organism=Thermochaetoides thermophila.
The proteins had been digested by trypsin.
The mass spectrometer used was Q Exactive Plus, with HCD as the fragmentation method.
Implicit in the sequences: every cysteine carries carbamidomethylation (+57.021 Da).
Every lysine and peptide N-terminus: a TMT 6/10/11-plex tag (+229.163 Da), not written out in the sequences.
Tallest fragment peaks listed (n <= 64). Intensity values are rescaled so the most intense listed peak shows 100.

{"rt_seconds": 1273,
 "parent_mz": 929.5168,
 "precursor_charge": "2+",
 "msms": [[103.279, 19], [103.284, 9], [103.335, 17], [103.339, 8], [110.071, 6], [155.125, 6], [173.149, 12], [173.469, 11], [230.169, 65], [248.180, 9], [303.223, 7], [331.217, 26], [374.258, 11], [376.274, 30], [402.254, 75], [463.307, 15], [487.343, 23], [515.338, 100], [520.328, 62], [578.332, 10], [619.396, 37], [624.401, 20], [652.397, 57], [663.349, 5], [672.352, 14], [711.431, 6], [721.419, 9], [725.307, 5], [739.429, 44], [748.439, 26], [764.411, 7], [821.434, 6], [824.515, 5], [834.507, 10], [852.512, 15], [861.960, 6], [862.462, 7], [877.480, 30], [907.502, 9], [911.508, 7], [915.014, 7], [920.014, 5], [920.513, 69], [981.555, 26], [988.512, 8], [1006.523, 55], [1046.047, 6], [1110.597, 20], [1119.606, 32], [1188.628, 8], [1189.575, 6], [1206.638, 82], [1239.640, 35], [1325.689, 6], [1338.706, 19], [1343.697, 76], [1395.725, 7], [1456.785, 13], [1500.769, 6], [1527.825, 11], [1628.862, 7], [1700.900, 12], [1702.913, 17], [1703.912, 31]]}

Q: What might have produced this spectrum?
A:
1) TAIHSIEEEVGSK (prob. 0.99)

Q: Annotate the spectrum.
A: 110.071 [imm H]; 230.169 [whole tag]; 303.223 [a1]; 331.217 [b1]; 374.258 [a2]; 376.274 [y1]; 402.254 [b2]; 463.307 [y2]; 487.343 [a3]; 515.338 [b3]; 520.328 [y3]; 619.396 [y4]; 624.401 [a4]; 652.397 [b4]; 663.349 [y10-H2O^2+]; 672.352 [y10^2+]; 711.431 [a5]; 721.419 [b5-H2O]; 739.429 [b5]; 748.439 [y5]; 764.411 [y12^2+]; 824.515 [a6]; 834.507 [b6-H2O]; 852.512 [b6]; 877.480 [y6]; 920.513 [prec-H2O^2+]; 981.555 [b7]; 988.512 [y7-H2O]; 1006.523 [y7]; 1110.597 [b8]; 1119.606 [y8]; 1188.628 [y9-H2O]; 1206.638 [y9]; 1239.640 [b9]; 1325.689 [y10-H2O]; 1338.706 [b10]; 1343.697 [y10]; 1395.725 [b11]; 1456.785 [y11]; 1527.825 [y12]

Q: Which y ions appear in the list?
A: y1, y2, y3, y4, y5, y6, y7, y8, y9, y10, y11 and y12.